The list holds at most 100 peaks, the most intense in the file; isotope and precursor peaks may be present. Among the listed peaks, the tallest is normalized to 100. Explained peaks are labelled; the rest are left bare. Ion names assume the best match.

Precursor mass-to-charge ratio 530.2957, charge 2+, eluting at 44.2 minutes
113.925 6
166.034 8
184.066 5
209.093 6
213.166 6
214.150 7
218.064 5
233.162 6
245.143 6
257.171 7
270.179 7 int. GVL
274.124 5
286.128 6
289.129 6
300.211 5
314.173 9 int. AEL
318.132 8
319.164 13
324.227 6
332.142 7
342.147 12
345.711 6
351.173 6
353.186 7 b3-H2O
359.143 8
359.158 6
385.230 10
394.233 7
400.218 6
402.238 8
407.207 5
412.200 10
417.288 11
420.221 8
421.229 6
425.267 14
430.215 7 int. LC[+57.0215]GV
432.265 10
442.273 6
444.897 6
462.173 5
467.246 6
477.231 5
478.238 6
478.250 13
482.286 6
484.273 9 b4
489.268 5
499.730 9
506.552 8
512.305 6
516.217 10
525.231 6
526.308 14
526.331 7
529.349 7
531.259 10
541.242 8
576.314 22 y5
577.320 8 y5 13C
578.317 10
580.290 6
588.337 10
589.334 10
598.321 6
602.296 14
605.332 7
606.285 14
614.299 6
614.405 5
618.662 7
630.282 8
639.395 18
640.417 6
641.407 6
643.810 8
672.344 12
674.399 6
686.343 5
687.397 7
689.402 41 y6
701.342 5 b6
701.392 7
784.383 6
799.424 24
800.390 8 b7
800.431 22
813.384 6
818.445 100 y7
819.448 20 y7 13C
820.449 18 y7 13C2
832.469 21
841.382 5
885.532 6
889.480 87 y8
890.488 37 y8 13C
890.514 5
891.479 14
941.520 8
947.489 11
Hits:
1. [+57.0215]-LAELC[+57.0215]GVLK (confidence 75%)
2. LFC[+57.0215]LTLHR (confidence 10%)
More than one peptide fits the precursor and some of the fragments.
Observed mass: 1058.577 Da

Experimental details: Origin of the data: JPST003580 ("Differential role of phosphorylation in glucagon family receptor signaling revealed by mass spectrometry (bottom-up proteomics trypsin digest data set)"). Species sampled: Homo sapiens. Recorded for this sample: strain: FreeStyle 293-F; material: cells; treatment: vehicle (DMSO); time: 10 min. Proteins were digested with trypsin.